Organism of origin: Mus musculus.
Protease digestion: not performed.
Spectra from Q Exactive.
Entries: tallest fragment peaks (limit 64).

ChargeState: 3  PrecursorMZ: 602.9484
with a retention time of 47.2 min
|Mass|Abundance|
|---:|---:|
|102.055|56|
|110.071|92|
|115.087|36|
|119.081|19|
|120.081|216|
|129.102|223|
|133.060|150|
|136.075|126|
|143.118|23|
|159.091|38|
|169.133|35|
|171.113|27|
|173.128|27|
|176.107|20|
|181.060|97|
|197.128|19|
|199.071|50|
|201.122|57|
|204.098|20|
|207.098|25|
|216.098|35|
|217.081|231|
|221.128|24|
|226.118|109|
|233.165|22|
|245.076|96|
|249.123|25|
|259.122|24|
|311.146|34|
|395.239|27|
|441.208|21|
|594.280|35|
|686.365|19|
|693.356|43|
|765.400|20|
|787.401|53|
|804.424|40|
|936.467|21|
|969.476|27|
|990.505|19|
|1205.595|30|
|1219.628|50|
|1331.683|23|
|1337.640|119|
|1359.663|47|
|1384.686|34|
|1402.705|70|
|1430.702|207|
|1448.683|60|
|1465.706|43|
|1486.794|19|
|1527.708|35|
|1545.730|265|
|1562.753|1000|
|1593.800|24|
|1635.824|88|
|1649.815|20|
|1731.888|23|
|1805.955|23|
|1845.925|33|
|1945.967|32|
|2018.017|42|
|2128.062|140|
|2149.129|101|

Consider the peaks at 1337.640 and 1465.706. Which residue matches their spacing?
For a gap of 128.066, the match is glutamine (Q), with residue mass 128.059.

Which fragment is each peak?
133.060 y1, 204.098 y2, 594.280 y5, 693.356 y6, 936.467 y8, 1337.640 y11, 1465.706 y12, 1562.753 y13, 245.076 b2, 804.424 y7-NH3, 1448.683 y12-NH3, 1545.730 y13-NH3, 217.081 a2, 216.098 int(QS), 226.118 int(PQ), 441.208 int(PQSQ), 102.055 Imm-E, 120.081 Imm-F, 159.091 Imm-W

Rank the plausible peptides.
DEPQSQWDKVKDFAN (confidence 99%)

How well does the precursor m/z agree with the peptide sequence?
Compared with the calculated m/z (602.9480), the error amounts to +0.7 ppm.